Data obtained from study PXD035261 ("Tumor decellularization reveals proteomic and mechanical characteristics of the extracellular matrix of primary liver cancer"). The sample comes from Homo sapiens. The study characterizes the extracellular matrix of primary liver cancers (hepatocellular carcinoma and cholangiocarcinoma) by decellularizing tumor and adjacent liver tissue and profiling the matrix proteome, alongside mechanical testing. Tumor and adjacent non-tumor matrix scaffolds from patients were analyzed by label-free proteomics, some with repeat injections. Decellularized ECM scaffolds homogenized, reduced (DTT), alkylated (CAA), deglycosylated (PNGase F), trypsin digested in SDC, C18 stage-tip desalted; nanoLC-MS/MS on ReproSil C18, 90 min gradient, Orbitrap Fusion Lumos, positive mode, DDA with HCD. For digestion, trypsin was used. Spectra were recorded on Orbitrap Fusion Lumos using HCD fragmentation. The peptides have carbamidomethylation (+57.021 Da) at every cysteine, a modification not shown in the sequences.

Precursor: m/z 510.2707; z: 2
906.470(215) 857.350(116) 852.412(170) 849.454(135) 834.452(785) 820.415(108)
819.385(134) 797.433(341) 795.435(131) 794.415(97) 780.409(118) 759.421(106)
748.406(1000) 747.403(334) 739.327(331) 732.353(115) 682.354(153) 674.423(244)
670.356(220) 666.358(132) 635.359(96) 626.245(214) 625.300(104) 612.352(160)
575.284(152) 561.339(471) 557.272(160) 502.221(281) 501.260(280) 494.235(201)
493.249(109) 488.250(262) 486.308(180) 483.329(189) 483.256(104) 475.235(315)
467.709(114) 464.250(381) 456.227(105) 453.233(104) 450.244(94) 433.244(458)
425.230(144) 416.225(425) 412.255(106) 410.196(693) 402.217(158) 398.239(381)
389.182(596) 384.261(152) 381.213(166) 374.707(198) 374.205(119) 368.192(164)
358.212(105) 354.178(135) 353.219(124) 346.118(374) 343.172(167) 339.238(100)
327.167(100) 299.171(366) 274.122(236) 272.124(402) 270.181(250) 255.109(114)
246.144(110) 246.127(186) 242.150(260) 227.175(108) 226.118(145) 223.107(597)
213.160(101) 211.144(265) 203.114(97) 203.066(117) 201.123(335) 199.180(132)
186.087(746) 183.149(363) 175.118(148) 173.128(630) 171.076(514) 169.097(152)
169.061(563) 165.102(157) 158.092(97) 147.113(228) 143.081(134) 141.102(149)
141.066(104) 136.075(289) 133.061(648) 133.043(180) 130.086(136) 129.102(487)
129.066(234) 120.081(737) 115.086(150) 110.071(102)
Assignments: y2 +FG at 223.11; y4 +PL at 433.24; y5 +K at 561.34; y6 +I at 674.42; y7 +C at 834.45; b2 +GQ at 186.09; b3 +C at 346.12; b7 at 797.43; b2-NH3 at 169.06; b7-NH3 at 780.41; a2 at 158.09; precursor-H2O^2+ at 501.26; IKP internal at 339.24; PLF internal at 358.21; CIK internal at 402.22; KPLF internal at 486.31; imm(F) at 120.08; imm(C(cam)) at 133.04
Assignment: GQCIKPLFG
ID confidence: confident
Elemental formula: C46H74N12O12S
Monoisotopic mass: 1018.5270 Da
Matched intensity: 26%
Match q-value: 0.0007
Taxon: Homo sapiens
Observed mass: 1018.527 Da
Stretches of unproven order: G1-Q2, P6-L7, F8-G9